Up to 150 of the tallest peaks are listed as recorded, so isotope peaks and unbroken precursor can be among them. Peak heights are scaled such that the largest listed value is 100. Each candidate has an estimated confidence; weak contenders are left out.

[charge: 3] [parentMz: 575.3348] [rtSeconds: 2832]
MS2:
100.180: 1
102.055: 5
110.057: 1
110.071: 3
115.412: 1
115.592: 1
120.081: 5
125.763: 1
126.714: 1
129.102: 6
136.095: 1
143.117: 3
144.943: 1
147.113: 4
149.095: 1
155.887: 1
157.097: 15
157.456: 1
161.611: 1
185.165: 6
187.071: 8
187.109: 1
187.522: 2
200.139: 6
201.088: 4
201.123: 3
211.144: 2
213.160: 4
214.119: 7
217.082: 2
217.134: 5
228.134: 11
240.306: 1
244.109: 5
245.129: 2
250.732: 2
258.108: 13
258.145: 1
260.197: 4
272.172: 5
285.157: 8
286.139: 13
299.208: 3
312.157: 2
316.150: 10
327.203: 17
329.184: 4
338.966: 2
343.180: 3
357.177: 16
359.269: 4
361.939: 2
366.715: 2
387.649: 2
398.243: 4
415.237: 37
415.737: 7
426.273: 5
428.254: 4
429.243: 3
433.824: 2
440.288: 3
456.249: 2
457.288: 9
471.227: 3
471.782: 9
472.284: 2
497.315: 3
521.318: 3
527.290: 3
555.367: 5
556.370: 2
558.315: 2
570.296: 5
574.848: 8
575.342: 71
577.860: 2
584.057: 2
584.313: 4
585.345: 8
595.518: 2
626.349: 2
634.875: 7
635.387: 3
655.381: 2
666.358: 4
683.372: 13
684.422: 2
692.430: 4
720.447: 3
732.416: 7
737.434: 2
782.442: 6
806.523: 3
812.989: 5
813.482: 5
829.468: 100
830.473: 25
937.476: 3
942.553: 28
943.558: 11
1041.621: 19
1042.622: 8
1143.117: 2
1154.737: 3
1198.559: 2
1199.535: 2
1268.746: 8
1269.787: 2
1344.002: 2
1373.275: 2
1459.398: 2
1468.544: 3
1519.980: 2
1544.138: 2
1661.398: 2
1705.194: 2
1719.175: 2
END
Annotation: 272.172 y2 +PR | 457.288 y4 +GK | 585.345 y5 +Q | 732.416 y6 +F | 366.715 y6 2+ | 829.468 y7 +P | 415.237 y7 2+ | 942.553 y8 +I | 471.782 y8 2+ | 1041.621 y9 +V | 521.318 y9 2+ | 577.860 y10 2+ +L | 1268.746 y11 +N | 634.875 y11 2+ | 684.422 y12 2+ +V | 157.097 b2 +VG | 286.139 b3 +E | 357.177 b4 +A | 456.249 b5 +V | 570.296 b6 +N | 683.372 b7 +L | 782.442 b8 +V | 129.102 a2 | 258.145 a3 | 329.184 a4 | 655.381 a7 | 185.165 internal-LV-CO | 187.071 internal-GE | 200.139 internal-NL-CO | 201.088 internal-EA | 211.144 internal-IP | 213.160 internal-LV | 214.119 internal-VN | 217.134 internal-PF-CO | 228.134 internal-NL | 245.129 internal-PF | 258.108 internal-GEA | 285.157 internal-AVN | 327.203 internal-VNL | 398.243 internal-AVNL | 426.273 internal-VNLV | 440.288 internal-NLVI | 102.055 immonium E | 120.081 immonium F | 415.737 y7 2+ 13C | 472.284 y8 2+ 13C | 830.473 y7 13C | 943.558 y8 13C | 1042.622 y9 13C
Call: VGEAVNLVIPFQGKPR (prob. 99%)
Share of listed intensity explained: 67%; Bonds covered: 12 of 15; Protein's organism: Homo sapiens

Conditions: Sample organism: Homo sapiens. Enzyme: trypsin. Acquired with HCD fragmentation.